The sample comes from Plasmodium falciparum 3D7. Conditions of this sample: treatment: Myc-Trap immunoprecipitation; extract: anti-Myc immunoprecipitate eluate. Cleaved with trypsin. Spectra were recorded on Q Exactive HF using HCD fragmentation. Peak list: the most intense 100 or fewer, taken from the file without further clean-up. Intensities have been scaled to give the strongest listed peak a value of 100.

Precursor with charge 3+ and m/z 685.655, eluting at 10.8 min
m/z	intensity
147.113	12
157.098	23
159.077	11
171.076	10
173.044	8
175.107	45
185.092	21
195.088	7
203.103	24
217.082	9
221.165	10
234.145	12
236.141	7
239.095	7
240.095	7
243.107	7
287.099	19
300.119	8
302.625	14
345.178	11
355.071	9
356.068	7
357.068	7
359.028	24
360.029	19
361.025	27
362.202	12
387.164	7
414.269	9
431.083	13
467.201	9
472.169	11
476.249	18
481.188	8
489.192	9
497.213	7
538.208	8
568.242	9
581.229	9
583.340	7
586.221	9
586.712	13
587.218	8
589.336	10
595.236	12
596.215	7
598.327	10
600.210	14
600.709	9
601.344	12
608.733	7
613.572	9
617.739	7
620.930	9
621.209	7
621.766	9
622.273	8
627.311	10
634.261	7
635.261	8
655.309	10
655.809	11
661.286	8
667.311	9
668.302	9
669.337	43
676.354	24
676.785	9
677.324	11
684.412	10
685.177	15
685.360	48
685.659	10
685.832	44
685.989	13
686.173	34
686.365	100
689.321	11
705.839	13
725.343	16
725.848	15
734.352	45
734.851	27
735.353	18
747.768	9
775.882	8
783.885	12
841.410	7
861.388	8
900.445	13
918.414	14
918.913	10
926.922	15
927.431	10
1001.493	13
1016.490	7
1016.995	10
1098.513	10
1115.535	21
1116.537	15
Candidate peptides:
* TTDGNVGTGHNTSHSLNQSK | firm
Calculated mass: 2053.9413 Da; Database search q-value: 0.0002; Protein match: Eukaryotic translation initiation factor 3 subunit A (PF3D7_1212700, Q8I5S6); Location: 366-385; Organism: Plasmodium falciparum; Order not fixed by the main ion series: D3-N5, G9-H10
Peak assignments:
  734.352 y14^2
  175.107 a2
  734.851 y14^2 iso1
  676.354 y6
  203.103 b2
  185.092 b2-H2O
  1115.535 y10
  287.099 int. DGN
  476.249 y4
  735.353 y14^2 iso2
  725.343 y14-H2O^2
  926.922 y18^2
  1116.537 y10 iso1
  725.848 y14-H2O^2 iso1
  918.414 y18-NH3^2
  705.839 y13^2
  1001.493 y9
  900.445 y8
  783.885 y15^2
  234.145 y2
  147.113 y1
  362.202 y3
  655.809 y12^2 iso1
  345.178 y3-NH3
  472.169 b5-NH3
  918.913 y18-NH3^2 iso1
  927.431 y18^2 iso1
  589.336 y5
  1098.513 y10-NH3
  655.309 y12^2
  489.192 b5
  621.766 b13^2
  300.119 b3-H2O
  622.273 b13^2 iso1